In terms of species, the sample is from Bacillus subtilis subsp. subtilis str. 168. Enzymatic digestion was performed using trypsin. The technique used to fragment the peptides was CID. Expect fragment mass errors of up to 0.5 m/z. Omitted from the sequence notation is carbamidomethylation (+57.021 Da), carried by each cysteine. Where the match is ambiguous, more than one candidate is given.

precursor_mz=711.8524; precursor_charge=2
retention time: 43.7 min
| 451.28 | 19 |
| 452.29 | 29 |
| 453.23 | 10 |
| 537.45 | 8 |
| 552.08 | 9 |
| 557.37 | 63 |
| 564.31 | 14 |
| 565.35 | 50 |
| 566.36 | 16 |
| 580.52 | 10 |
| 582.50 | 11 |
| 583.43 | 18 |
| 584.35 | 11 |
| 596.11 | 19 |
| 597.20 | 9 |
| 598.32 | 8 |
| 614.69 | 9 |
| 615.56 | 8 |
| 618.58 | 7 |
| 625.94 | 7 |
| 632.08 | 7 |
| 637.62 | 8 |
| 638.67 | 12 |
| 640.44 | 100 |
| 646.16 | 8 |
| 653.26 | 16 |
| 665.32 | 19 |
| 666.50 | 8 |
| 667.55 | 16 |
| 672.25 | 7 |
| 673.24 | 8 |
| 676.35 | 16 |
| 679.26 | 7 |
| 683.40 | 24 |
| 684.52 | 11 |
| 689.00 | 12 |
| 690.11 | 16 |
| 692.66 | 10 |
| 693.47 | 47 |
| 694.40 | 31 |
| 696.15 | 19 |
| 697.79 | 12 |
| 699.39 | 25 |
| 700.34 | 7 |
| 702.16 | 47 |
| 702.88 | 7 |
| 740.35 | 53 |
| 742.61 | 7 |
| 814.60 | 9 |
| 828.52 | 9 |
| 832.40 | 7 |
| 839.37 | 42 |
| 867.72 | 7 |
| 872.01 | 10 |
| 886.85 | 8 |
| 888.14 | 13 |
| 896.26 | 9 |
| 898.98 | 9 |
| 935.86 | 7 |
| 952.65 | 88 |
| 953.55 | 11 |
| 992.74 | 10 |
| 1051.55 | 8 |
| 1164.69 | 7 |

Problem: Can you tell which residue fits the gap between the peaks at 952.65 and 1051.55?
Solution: A residue mass of 99.07, that of valine (V), matches the observed gap of 98.90.

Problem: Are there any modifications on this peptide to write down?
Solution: No modification to report.

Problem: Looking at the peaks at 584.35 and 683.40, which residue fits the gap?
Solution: The gap amounts to 99.05; the matching residue is valine (V) at residue mass 99.07.

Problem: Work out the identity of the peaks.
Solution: 653.26 = y_5; 740.35 = y_6; 839.37 = y_7; 952.65 = y_8; 1051.55 = y_9; 1164.69 = y_10; 584.35 = b_5; 683.40 = b_6; 665.32 = b_6-H2O; 702.88 = prec-H2O++; 666.50 = b_6-H2O isotope; 684.52 = b_6 isotope; 953.55 = y_8 isotope

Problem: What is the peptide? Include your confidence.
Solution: EELVLVSDDEFK
Probability correct: 99%

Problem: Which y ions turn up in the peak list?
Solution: y5, y6, y7, y8, y9 and y10.

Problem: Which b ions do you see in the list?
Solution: b5 and b6.